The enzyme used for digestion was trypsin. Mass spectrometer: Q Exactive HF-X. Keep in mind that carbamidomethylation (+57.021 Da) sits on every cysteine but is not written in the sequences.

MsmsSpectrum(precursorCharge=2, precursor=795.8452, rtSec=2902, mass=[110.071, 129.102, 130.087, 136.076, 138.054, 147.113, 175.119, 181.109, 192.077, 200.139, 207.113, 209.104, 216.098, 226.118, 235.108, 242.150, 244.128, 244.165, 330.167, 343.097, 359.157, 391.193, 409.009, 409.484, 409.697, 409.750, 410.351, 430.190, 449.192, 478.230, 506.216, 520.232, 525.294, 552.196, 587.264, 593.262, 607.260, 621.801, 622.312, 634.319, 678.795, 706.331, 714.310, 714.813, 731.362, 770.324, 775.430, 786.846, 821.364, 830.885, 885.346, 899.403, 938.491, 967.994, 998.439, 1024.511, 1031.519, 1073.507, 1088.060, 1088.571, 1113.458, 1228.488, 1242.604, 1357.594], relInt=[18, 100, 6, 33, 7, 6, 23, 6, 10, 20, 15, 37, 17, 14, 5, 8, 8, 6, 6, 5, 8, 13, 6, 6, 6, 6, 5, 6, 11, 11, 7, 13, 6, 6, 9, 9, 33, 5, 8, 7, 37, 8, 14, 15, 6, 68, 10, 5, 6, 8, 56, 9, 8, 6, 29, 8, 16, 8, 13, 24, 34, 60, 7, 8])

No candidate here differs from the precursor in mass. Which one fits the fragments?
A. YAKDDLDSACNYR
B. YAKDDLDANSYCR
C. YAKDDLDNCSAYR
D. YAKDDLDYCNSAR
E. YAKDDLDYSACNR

Candidate E. Matches among the b and y ions: 13 for A, 13 for B, 13 for C, 14 for D and 16 for E.

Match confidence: 0.99
Peaks accounted for: 136.076 (imm(Y)), 175.119 (y1), 200.139 (internal-AK), 207.113 (a2), 235.108 (b2), 244.128 (internal-KD), 359.157 (internal-KDD), 430.190 (internal-AKDD), 449.192 (y3), 478.230 (b4), 520.232 (y4), 593.262 (b5), 607.260 (y5), 678.795 (y11++), 706.331 (b6), 714.310 (y12++), 714.813 (y12++ M+1), 770.324 (y6), 786.846 (prec-H2O++), 821.364 (b7), 885.346 (y7), 998.439 (y8), 1113.458 (y9), 1228.488 (y10)